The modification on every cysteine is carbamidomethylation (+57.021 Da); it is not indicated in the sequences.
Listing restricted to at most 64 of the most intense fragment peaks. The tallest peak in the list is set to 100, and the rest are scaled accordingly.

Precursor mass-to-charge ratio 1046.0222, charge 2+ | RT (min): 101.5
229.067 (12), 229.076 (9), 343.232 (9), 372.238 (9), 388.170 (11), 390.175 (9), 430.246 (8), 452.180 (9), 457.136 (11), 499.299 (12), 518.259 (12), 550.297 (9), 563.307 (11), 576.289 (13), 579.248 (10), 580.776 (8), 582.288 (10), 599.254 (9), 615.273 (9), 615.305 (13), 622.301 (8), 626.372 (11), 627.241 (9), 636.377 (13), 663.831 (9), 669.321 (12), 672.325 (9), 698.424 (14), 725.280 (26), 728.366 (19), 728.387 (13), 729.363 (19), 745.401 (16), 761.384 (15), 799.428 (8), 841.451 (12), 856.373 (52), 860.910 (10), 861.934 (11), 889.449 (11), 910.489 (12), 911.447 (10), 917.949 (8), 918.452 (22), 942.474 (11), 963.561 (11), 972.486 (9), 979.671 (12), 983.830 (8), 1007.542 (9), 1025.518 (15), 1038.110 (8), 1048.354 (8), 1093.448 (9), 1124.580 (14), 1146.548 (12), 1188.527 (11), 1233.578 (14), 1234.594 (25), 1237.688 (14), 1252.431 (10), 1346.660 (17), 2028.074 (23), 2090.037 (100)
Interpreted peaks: y3 430.246, y6 761.384, y7 889.449, y10 1146.548, y11 1233.578, y12 1346.660, y15(2+) 860.910, b5 518.259, b7 745.401, y8-H2O 942.474, b6-NH3 615.273, b7-NH3 728.366, b8-NH3 841.451
Best match: GSIIM[Oxidation]NLLSDAAQTETWPK
Reliability: 0.90
Chemical formula: C91H147N23O31S
Theoretical neutral mass: 2090.0354 Da
Mass error: -2.7 ppm
Bond coverage: 8 of 18
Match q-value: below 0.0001
Neutral mass: 2090.030 Da
Order not shown by the fragments: G1-I4, N6-L7, D10-A12, T14-T16, W17-K19

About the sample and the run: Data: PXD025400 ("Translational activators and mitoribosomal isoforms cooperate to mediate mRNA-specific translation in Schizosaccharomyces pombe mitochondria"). Sample: Schizosaccharomyces pombe 927. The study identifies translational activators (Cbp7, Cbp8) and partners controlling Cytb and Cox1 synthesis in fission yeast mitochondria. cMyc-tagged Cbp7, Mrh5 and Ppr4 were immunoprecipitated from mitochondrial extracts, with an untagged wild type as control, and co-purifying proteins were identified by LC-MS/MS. The sample: material: mitochondria; extract: anti-cMyc immunoprecipitate. The peptides result from digestion with trypsin. Mass spectrometer used: timsTOF Pro.